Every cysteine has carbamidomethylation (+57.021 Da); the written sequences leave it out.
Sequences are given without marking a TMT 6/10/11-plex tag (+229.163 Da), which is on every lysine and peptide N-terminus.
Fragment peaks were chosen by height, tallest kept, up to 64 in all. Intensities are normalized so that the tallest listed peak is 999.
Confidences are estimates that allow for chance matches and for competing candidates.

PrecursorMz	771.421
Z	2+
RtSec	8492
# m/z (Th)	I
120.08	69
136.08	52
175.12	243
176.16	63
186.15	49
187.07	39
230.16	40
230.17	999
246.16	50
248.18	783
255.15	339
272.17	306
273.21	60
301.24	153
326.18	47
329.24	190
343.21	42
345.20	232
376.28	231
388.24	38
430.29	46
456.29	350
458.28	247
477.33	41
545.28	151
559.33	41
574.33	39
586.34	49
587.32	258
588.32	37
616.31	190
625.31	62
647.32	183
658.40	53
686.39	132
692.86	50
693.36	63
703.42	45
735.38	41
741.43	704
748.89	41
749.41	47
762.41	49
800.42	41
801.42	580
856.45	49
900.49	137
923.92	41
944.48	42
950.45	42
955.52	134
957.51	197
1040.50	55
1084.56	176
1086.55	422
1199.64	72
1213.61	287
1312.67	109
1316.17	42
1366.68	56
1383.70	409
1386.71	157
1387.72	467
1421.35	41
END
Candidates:
1. VEEVDVGEIAPR, probability 0.99
PTMs: only the fixed ones
From protein: Aminoacyl tRNA synthase complex-interacting multifunctional protein 1 (AIMP1, Q12904)
Protein positions: 176-187
Species: Homo sapiens
Neutral mass: 1540.827 Da
Fragment annotation: y1 at 175.12, int(GE) at 187.07, cleaved tag at 230.17, y2-NH3 at 255.15, y2 at 272.17, a1 at 301.24, y3-NH3 at 326.18, b1 at 329.24, y3 at 343.21, a2 at 430.29, y4 at 456.29, b2 at 458.28, a3 at 559.33, b3 at 587.32, a4 at 658.40, b4 at 686.39, y7 at 741.43, b5 at 801.42, y8 at 856.45, b6 at 900.49, y9 at 955.52, b7 at 957.51, y10 at 1084.56, b8 at 1086.55, b9 at 1199.64, y11 at 1213.61

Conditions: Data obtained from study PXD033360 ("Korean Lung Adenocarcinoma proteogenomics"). Organism of origin: Homo sapiens. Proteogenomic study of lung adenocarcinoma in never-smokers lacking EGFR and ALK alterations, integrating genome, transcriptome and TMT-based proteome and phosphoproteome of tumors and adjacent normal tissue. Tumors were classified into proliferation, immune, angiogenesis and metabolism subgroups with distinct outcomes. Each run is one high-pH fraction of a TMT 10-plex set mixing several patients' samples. The sample: material: lung tissue; clinical group: never-smoker lung adenocarcinoma without EGFR or ALK alteration; extract: tryptic peptides, high-pH reversed-phase fraction, global proteome; fraction: 13. Enzyme: trypsin. Instrument: Q Exactive, HCD.